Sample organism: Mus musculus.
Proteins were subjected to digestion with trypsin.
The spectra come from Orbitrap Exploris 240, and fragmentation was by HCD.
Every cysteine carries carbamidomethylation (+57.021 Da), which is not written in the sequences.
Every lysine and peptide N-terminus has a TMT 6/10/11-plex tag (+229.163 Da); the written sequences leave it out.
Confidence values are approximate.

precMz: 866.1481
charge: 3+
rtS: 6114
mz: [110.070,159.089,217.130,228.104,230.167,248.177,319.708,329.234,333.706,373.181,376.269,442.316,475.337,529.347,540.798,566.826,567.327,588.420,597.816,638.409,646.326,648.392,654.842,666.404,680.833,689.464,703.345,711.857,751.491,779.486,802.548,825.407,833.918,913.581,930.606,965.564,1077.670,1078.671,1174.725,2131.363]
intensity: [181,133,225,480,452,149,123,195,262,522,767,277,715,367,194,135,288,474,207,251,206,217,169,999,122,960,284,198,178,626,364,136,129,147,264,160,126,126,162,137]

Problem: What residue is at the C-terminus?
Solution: K (lysine).

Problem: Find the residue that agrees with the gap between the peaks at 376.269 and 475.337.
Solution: With a residue mass of 99.068, valine (V) matches the gap of 99.068.

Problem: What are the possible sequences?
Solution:
- VISHIWDNNNPFQITLVK 99%

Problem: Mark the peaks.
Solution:
H immonium 110.07
W immonium 159.09
intact tag 230.17
b1 329.23
b4++ 333.71
int(PFQ) 373.18
y1 376.27
b2 442.32
y2 475.34
b3 529.35
b7++ 540.80
y3 588.42
b8++ 597.82
a4 638.41
b9-NH3++ 646.33
b4-H2O 648.39
b9++ 654.84
b4 666.40
y4 689.46
b10-NH3++ 703.35
b10++ 711.86
a5 751.49
b5 779.49
y5 802.55
b12-NH3++ 825.41
b12++ 833.92
y6-NH3 913.58
y6 930.61
b6 965.56
y7 1077.67
y7 isotope 1078.67
y8 1174.73